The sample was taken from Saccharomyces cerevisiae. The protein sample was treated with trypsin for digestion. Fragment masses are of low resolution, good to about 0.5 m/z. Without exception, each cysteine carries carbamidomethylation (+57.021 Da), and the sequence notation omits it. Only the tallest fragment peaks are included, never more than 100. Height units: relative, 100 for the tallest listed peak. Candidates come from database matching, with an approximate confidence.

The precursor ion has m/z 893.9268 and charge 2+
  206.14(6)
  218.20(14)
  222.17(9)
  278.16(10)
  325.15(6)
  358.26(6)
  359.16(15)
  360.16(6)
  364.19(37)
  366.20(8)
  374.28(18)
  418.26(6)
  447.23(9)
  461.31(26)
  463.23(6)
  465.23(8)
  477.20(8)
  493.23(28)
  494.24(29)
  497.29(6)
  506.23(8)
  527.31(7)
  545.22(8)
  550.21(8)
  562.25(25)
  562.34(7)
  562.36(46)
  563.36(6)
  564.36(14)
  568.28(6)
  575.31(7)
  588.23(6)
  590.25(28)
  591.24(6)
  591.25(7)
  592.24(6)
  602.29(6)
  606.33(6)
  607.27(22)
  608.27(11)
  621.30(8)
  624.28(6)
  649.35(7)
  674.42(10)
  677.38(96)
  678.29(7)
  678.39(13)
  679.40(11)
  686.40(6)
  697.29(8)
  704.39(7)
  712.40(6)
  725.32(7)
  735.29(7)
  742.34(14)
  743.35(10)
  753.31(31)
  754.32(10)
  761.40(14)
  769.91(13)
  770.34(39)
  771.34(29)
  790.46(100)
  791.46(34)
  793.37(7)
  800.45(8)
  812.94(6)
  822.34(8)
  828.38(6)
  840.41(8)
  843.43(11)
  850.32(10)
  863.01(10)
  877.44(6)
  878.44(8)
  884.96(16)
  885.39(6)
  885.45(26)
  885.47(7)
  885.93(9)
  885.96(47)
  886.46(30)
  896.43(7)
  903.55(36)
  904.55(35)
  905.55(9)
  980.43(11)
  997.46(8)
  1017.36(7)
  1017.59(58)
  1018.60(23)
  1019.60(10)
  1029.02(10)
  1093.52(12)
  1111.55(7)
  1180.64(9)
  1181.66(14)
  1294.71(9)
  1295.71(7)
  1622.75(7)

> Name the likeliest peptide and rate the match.
TFDENYNLLDTSGVAK (almost certain)

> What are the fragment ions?
218.20 y2; 364.19 b3; 374.28 y4; 461.31 y5; 465.23 a4; 493.23 b4; 562.36 y6; 563.36 y6 isotope; 590.25 b5-NH3; 591.24 b5-NH3 isotope; 607.27 b5; 608.27 b5 isotope; 677.38 y7; 678.29 y7 isotope; 712.40 y13²⁺; 742.34 a6; 753.31 b6-NH3; 754.32 b6-NH3 isotope; 769.91 y14²⁺; 770.34 b6; 790.46 y8; 791.46 y8 isotope; 843.43 y15²⁺; 884.96 precursor-H2O²⁺; 903.55 y9; 980.43 b8-NH3; 997.46 b8; 1017.59 y10; 1018.60 y10 isotope; 1093.52 b9-NH3; 1180.64 y11; 1294.71 y12; 1295.71 y12 isotope; 1622.75 b15-H2O

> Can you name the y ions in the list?
y2, y4, y5, y6, y7, y8, y9, y10, y11, y12, y13, y14 and y15.

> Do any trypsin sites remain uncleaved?
Zero missed sites.

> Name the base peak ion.
What appears at m/z 790.46 is y8, namely the last 8 residues (LDTSGVAK), charge 1+.

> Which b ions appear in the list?
b3, b4, b5, b6 and b8.